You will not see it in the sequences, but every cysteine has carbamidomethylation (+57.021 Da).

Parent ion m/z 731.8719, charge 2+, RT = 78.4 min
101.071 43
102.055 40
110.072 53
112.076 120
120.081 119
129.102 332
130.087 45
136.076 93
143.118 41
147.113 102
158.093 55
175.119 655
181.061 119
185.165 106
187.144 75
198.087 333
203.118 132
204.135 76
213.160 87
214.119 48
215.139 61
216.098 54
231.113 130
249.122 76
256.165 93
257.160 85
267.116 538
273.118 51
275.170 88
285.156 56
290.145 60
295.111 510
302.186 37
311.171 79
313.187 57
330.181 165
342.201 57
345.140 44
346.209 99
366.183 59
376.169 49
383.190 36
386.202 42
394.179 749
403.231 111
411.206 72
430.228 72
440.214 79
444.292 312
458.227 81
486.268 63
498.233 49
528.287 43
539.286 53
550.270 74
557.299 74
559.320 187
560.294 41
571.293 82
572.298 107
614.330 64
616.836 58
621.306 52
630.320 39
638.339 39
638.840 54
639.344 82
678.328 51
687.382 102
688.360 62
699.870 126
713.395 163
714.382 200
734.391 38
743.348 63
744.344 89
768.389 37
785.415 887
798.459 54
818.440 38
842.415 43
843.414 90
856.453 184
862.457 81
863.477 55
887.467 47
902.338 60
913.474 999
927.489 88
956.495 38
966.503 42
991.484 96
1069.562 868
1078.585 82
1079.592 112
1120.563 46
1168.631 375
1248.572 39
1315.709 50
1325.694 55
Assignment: M(+15.99)FVK(+27.99)GAPEGVIDR (confidence 90%)
Modifications: oxidation on M1 and formylation on K4
Chemical formula: C64H103N17O20S
Monoisotopic mass: 1461.7286 Da
Matched intensity: 59%
Bond coverage: 11 of 12
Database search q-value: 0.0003
Neutral mass: 1461.729 Da
Order not fixed by the main ion series: G9-V10
What each peak is: immonium E 102.055, immonium F 120.081, y1-NH3 158.093, y1 175.119, int. VI-CO 185.165, int. VI 213.160, int. K(+27.99)G 214.119, b2-CH4SO 231.113, int. VK(+27.99) 256.165, a2 267.116, y2-NH3 273.118, int. K(+27.99)GA 285.156, y2 290.145, b2 295.111, int. VK(+27.99)G 313.187, b3-CH4SO 330.181, a3 366.183, b3-H2O 376.169, int. PEGV 383.190, y3-NH3 386.202, b3 394.179, y3 403.231, b4-CH4SO 486.268, b4 550.270, y5 559.320, b6-CH4SO 614.330, b6 678.328, y6 688.360, prec-CH4SO(2+) 699.870, y7-NH3 768.389, y7 785.415, y8 856.453, y9 913.474, y10 1069.562, y11 1168.631, y12 1315.709

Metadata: The sample was sourced from Mus musculus. Digestion protease: trypsin.